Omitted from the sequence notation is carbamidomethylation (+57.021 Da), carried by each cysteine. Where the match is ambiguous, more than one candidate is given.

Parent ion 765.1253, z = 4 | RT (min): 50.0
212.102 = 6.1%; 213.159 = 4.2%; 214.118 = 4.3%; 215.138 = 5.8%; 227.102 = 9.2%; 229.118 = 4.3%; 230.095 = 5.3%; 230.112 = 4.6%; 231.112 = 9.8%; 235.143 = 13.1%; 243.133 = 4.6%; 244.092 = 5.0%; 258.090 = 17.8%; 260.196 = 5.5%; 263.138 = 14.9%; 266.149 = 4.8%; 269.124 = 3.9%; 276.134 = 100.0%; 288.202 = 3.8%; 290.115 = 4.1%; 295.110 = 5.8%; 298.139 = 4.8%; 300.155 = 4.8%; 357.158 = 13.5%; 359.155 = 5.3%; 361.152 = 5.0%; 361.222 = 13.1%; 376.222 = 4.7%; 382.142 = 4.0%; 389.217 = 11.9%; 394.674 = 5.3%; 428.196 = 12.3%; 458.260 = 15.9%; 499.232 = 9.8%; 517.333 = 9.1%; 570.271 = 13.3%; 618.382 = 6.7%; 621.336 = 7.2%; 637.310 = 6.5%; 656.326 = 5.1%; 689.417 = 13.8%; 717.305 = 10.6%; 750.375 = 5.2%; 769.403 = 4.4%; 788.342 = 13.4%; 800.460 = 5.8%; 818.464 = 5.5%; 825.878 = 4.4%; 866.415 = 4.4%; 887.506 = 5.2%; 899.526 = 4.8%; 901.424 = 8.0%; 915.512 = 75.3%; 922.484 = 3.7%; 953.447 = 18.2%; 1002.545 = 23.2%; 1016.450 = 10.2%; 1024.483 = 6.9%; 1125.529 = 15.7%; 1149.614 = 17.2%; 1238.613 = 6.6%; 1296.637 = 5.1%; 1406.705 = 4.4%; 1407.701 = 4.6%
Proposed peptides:
1) GFAIPCVAAAM[Oxidation]ALDAGTQM[Oxidation]FSPEATSGLIK, probability 0.90
Calculated mass: 3056.4657 Da | Precursor error: +2.1 ppm | Share of listed intensity explained: 66% | Bonds covered: 11 of 29 | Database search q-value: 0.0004 | Order not shown by the fragments: G1-A3, P5-Q18, S26-L28, I29-K30
Assignments:
int TQ-H2O 212.10
int AAA 214.12
int PE 227.10
int LD 229.12
int PC-CO 230.10
int TQ 230.11
int DAG 244.09
int PC 258.09
y2 260.20
b3 276.13
int AAM[Oxidation] 290.12
int M[Oxidation]F 295.11
int PEA 298.14
int ALD 300.16
int PCV 357.16
int AAAM[Oxidation] 361.15
a4 361.22
int M[Oxidation]FS 382.14
b4 389.22
int PCVA 428.20
y9++ 458.26
int PCVAA 499.23
y5 517.33
int PCVAAA 570.27
y6 618.38
y7 689.42
y8 818.46
y9 915.51
y10 1002.55
y11 1149.61
y12 1296.64
y13-H2O 1406.71
y13-H2O 13C 1407.70

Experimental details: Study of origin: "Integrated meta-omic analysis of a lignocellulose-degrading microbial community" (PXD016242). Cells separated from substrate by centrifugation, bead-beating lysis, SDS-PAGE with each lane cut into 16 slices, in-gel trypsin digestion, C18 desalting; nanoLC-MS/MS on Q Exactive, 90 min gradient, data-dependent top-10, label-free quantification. The protease used was trypsin. The peptide ions were fragmented by HCD; the mass spectrometer was Q Exactive.